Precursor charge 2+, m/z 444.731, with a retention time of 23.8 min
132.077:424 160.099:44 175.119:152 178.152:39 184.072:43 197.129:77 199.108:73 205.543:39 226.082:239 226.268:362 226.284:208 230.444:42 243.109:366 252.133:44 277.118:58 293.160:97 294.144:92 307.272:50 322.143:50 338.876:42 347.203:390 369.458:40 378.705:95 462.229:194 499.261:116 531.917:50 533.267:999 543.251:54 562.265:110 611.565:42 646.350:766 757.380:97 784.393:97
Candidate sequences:
- NQIADTAR [99%]
Monoisotopic mass: 887.4461 Da
Bond coverage: 5 of 7
Protein: 3-oxoacyl-[acyl-carrier-protein] reductase (CHLRE_12g495850v5, A8JDL8)
Position in protein: 201-208
Species: Chlamydomonas reinhardtii
Measured neutral mass: 887.447 Da
Order taken from the database: N1-Q2, T6-A7
Interpreted peaks: y1 175.12; b2-NH3 226.08; b2 243.11; y3 347.20; y7-H2O^2 378.71; y4 462.23; y5 533.27; y6 646.35; y7-NH3 757.38

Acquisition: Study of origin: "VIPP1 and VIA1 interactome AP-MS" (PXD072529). Species in the dataset: Synechocystis sp. PCC 6803 and Chlamydomonas reinhardtii. Recorded for this sample: extract: co-immunoprecipitation eluate, in-gel trypsin digest. For digestion, trypsin was used. Fragmentation by HCD.